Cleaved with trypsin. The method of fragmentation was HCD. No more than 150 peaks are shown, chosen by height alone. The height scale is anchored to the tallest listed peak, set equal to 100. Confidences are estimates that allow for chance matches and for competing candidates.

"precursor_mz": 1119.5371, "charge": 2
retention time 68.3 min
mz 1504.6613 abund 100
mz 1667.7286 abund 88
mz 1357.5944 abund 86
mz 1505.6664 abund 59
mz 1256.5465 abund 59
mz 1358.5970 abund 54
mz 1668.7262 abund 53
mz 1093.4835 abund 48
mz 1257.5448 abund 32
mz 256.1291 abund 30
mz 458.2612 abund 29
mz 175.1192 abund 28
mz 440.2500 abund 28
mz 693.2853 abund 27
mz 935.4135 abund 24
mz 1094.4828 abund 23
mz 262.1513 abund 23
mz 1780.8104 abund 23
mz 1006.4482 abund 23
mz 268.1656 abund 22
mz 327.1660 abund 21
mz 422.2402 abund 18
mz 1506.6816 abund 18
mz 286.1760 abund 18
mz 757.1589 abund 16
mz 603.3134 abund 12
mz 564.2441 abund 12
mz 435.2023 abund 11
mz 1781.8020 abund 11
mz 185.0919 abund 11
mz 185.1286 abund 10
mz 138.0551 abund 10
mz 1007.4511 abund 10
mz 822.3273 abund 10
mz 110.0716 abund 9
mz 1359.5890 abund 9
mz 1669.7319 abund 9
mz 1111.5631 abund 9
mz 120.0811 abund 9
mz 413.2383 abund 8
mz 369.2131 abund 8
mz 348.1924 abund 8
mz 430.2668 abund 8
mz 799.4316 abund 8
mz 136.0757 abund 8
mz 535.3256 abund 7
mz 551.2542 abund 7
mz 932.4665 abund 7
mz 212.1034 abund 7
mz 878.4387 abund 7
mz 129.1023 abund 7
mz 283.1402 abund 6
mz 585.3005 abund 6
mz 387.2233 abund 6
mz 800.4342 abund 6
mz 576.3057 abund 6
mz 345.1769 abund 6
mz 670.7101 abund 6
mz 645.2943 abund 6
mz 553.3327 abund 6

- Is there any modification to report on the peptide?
  No, none to report.

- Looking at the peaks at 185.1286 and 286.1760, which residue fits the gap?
  Observed difference: 101.0474. Matching residue: threonine (T). Residue mass: 101.0477.

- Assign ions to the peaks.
  175.12  y1
435.20  y3
564.24  y4
693.29  y5
822.33  y6
935.41  y7
1006.45  y8
1093.48  y9
1256.55  y10
1357.59  y11
1504.66  y12
1667.73  y13
1780.81  y14
185.13  b2
286.18  b3
387.22  b4
458.26  b5
268.17  b3-H2O
369.21  b4-H2O
440.25  b5-H2O
553.33  b6-H2O
430.27  a5
345.18  internal ATTA
348.19  internal ALY
120.08  imm. F
136.08  imm. Y
1007.45  y8 M+1
1094.48  y9 M+1
1257.54  y10 M+1
1358.60  y11 M+1
1359.59  y11 M+2
1505.67  y12 M+1
1506.68  y12 M+2
1668.73  y13 M+1
1669.73  y13 M+2
1781.80  y14 M+1

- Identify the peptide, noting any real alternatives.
  LATTALYFTYSALEEEMER
Confidence in the match: almost certain, 99%
Other possibilities: nothing close

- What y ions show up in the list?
  y1, y3, y4, y5, y6, y7, y8, y9, y10, y11, y12, y13 and y14.

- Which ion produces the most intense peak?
  m/z 1504.6613 = y12; the last 12 residues (FTYSALEEEMER), charge 1+.

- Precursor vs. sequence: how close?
  The calculated m/z comes out at 1119.5354, for an error of +1.5 ppm.

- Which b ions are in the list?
  b2, b3, b4 and b5.